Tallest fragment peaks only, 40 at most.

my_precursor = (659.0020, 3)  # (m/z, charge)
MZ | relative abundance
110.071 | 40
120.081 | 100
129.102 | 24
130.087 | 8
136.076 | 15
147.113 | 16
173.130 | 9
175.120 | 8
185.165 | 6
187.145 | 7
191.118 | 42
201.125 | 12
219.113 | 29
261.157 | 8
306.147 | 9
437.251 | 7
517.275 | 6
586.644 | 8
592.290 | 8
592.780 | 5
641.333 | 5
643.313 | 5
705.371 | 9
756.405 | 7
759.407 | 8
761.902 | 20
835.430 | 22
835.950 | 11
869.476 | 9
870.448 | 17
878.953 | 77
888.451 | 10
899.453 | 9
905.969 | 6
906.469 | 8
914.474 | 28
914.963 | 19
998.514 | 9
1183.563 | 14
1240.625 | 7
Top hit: FASFIERVHELEQQNK [almost certain, 99%]
Modified residues: none | Elemental formula: C88H135N25O27 | Calculated monoisotopic mass: 1973.9959 Da | Share of listed intensity explained: 76% | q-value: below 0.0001 | Observed mass: 1973.984 Da
Identified fragments:
- 147.113: y1
- 261.157: y2
- 517.275: y4
- 759.407: y6
- 888.451: y7
- 705.371: y11(2+)
- 761.902: y12(2+)
- 835.430: y13(2+)
- 878.953: y14(2+)
- 914.474: y15(2+)
- 219.113: b2
- 306.147: b3
- 914.963: b15(2+)
- 129.102: y1-18
- 130.087: y1-17
- 870.448: y7-18
- 905.969: y15-17(2+)
- 191.118: a2
- 110.071: immonium H
- 120.081: immonium F
- 906.469: y15-17(2+)+i

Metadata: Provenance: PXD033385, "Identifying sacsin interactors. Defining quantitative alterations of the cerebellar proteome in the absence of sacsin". Organisms in this study: Homo sapiens and Mus musculus. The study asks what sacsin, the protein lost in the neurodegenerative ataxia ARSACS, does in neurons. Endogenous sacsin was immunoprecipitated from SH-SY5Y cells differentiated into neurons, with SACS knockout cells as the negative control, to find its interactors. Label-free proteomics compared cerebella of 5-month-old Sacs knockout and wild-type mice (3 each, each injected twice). Conditions of this sample: strain: C57BL/6; material: cerebellum; genotype: Sacs knockout; extract: whole tissue lysate (8 M urea); method: Orbitrap Exploris 480. For digestion, trypsin was used. Fragmentation method: HCD.